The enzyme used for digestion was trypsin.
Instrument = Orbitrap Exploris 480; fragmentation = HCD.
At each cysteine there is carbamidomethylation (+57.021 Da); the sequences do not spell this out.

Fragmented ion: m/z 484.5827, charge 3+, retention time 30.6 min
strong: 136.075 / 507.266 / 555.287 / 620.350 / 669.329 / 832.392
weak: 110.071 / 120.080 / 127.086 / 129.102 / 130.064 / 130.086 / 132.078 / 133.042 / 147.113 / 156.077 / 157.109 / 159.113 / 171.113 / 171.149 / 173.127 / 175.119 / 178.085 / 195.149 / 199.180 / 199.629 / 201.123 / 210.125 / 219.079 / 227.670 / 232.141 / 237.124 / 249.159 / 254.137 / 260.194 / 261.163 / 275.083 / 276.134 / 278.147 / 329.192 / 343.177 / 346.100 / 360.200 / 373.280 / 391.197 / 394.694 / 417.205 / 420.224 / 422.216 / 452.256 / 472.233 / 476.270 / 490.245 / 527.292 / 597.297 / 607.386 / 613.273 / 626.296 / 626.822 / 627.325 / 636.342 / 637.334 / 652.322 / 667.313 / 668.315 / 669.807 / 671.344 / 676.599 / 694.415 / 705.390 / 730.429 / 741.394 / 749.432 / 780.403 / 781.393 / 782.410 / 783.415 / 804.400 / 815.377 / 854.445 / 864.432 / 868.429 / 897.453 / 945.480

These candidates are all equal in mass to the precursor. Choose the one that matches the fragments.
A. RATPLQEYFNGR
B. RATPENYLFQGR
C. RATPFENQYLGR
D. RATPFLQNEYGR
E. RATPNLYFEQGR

B, namely RATPENYLFQGR. Series b and y, matched ions: 3 for A, 14 for B, 4 for C, 3 for D and 4 for E.

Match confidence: confident
Ion assignments: 507.266 [y4]; 136.075 [Y immonium]; 669.329 [b6]; 620.350 [y5]; 555.287 [b5]; 832.392 [b7]; 329.192 [b3]; 804.400 [a7]; 360.200 [y3]; 120.080 [F immonium]; 783.415 [y6]; 232.141 [y2]; 175.119 [y1]; 278.147 [b5(2+)]; 490.245 [y4-NH3]; 391.197 [internal NYL]; 276.134 [internal FQ]; 527.292 [a5]; 254.137 [y4(2+)]; 945.480 [b8]; 157.109 [y1-H2O]; 897.453 [y7]